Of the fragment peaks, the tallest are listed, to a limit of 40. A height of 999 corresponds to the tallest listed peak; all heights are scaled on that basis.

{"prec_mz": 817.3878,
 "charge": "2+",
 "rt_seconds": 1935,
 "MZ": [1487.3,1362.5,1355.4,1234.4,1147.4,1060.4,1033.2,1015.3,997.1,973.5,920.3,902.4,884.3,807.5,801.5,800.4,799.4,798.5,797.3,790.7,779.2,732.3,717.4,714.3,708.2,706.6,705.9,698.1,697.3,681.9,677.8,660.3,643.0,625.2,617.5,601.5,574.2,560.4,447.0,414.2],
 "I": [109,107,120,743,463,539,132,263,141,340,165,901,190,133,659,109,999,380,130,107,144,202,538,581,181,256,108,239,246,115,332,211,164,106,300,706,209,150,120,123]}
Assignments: 447.0 is y4, 714.3 is y7, 801.5 is y8, 902.4 is y9, 973.5 is y10, 1060.4 is y11, 1147.4 is y12, 1234.4 is y13, 1362.5 is y15, 681.9 is y15^2, 717.4 is y16^2, 574.2 is b7, 732.3 is b9, 920.3 is b11, 697.3 is y7-NH3, 884.3 is y9-H2O
ID: AEAGASSSATSIN(-nh3)GSVNK
How sure: about even
Also possible: AEAGASSSATSINGSVN(-nh3)K (less likely)
Neutral mass: 1632.761 Da

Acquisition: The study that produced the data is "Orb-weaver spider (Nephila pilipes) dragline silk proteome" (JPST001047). Source species: Nephila pilipes. Sample conditions: material: dragline silk. The digest was prepared with trypsin. For these measurements the instrument was LTQ Orbitrap. Fragment tolerance: 0.5 m/z.